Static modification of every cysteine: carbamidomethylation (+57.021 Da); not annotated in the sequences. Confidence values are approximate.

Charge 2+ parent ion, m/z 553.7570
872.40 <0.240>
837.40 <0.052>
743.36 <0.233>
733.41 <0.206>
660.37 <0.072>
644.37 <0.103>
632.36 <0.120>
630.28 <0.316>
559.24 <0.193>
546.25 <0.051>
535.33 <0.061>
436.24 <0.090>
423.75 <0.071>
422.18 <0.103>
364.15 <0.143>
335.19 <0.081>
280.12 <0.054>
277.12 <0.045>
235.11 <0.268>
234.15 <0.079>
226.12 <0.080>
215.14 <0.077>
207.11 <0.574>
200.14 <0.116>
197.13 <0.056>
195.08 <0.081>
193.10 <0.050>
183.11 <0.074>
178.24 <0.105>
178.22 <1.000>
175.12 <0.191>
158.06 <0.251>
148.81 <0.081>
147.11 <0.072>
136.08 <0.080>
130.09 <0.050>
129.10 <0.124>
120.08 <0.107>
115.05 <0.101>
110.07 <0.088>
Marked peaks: 175.12: y1, 422.18: y3, 559.24: y4, 280.12: y4²⁺, 630.28: y5, 743.36: y6, 872.40: y7, 235.11: b2, 364.15: b3, 207.11: a2, 277.12: internal FE, 110.07: immonium H, 120.08: immonium F
Top candidate: SFELAHCSR
Chance of being right: 0.99
Modifications: only the fixed ones
Elemental formula: C46H71N15O15S
Explained intensity: 43%
Backbone bonds with an ion: 6 of 8
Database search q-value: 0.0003

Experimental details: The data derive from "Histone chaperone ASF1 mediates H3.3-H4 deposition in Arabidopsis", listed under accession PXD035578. The material is from Arabidopsis thaliana. The study asks whether the Arabidopsis histone chaperone ASF1 works with the HIRA (H3.3) or CAF-1 (H3.1) deposition pathway. Immunoprecipitation-mass spectrometry of tagged ASF1A and ASF1B from inflorescences identified interacting proteins, alongside genetic, chromatin and transcriptomic analyses of asf1 mutants. The sample: strain: Col-0; method: IP-MS, 140 min gradient, Orbitrap. Proteolytic enzyme: trypsin. MS/MS fragmentation: HCD.